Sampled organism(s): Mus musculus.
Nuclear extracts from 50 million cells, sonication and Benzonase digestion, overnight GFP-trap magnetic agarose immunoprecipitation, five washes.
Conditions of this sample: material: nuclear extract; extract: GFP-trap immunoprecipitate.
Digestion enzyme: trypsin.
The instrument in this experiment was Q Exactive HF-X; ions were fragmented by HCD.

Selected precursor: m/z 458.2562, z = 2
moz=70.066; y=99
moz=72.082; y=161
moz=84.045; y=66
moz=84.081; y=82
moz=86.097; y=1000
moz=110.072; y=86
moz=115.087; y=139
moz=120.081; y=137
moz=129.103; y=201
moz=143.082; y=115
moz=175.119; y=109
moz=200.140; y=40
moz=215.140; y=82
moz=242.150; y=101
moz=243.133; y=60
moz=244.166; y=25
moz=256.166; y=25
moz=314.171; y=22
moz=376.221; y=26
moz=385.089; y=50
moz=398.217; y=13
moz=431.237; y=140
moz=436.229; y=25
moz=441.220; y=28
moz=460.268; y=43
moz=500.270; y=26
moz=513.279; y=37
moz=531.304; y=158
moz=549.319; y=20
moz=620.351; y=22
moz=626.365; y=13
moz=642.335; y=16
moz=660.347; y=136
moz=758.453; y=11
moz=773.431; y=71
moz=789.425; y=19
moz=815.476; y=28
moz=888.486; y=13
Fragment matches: 72.082: immonium V | 84.045: immonium E-18 | 86.097: immonium L/I | 115.087: a2 | 143.082: b2 | 175.119: y1 | 215.140: int. LE-28 | 243.133: int. LE | 256.166: b3 | 314.171: int. ALE | 460.268: y3 | 531.304: y4 | 660.347: y5 | 773.431: y6
ID: AALEAWVR (prob. 99%)
Mods: none
Theoretical neutral mass: 914.4974 Da
Matched intensity: 63%
Backbone bonds with an ion: 5 of 7
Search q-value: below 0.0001
From protein: Dead end protein homolog 1 (Dnd1, Q6VY05)
Location: 20-27
Protein's organism: Mus musculus
Measured neutral mass: 914.498 Da
Likely also present: AGLLQVYIHTQK (3+, m/z 457.60): 242.150: b3 | 376.221: y3 | 513.279: y4 | 626.365: y5 | 789.425: y6